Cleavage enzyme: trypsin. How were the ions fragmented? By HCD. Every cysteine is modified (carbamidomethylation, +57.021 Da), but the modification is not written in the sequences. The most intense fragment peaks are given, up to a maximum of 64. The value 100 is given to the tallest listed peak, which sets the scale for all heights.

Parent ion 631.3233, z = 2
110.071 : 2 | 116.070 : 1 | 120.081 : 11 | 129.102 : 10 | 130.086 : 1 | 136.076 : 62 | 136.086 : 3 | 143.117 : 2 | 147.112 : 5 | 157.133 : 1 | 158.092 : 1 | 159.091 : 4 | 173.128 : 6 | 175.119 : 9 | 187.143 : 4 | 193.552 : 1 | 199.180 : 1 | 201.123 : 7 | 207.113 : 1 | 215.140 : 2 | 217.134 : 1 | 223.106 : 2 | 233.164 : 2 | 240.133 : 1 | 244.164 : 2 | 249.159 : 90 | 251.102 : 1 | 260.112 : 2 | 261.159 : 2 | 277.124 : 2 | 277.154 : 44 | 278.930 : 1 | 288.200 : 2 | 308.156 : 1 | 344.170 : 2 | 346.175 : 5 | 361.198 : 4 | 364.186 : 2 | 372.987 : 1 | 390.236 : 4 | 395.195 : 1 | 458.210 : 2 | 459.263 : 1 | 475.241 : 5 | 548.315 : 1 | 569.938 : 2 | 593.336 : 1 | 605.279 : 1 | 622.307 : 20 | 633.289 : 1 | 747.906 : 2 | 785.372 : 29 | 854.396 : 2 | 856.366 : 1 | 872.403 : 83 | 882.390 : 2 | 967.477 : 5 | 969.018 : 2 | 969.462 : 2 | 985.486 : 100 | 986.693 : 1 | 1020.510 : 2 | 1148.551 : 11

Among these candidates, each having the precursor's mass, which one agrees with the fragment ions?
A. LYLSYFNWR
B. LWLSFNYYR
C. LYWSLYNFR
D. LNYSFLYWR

The answer is A. How many b and y ions match? 10 for A, 2 for B, 4 for C and 3 for D.

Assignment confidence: very high
Annotated peaks: imm(F) 120.081, imm(Y) 136.076, y1-NH3 158.092, imm(W) 159.091, LS-CO internal 173.128, y1 175.119, LS internal 201.123, SY-CO internal 223.106, a2 249.159, SY internal 251.102, b2 277.154, y2-NH3 344.170, YLS-H2O internal 346.175, y2 361.198, YLS internal 364.186, b3 390.236, y3-NH3 458.210, b4-H2O 459.263, y3 475.241, y4-NH3 605.279, y4 622.307, y5 785.372, y6-H2O 854.396, y6 872.403, y7-H2O 967.477, y7 985.486, y8 1148.551